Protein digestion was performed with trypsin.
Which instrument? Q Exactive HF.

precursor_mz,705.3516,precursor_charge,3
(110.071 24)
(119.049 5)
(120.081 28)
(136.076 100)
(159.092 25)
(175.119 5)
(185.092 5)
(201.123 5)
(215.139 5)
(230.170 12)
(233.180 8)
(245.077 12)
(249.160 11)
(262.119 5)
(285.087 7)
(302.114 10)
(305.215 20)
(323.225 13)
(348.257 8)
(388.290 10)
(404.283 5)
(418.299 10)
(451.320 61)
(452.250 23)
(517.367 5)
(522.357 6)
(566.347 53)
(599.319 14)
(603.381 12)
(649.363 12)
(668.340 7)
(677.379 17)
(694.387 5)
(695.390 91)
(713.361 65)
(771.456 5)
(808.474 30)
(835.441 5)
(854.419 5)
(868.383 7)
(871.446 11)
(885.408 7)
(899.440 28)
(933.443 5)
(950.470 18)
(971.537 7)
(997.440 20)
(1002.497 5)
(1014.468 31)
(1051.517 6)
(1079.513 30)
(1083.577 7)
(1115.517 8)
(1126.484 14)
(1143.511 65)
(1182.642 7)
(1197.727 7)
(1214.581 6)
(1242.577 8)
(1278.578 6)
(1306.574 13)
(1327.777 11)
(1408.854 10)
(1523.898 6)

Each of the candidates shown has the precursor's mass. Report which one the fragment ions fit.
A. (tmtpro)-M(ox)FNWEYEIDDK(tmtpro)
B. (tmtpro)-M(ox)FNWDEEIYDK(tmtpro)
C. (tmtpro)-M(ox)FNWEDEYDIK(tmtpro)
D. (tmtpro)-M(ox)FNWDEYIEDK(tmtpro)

Candidate D. Ion types: b and y; matched: 6 for A, 9 for B, 7 for C and 12 for D.

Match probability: 99%
Peak annotations:
120.081 F immonium
136.076 Y immonium
159.092 W immonium
245.077 internal DE
262.119 internal FN
302.114 internal WD
305.215 whole tag
451.320 y1
452.250 b1
566.347 y2
599.319 b2
649.363 b3-CH4SO
677.379 y3-H2O
695.390 y3
713.361 b3
808.474 y4
835.441 b4-CH4SO
871.446 a4
899.440 b4
950.470 b5-CH4SO
971.537 y5
997.440 b5-NH3
1014.468 b5
1079.513 b6-CH4SO
1115.517 a6
1126.484 b6-NH3
1143.511 b6
1242.577 b7-CH4SO
1278.578 a7
1306.574 b7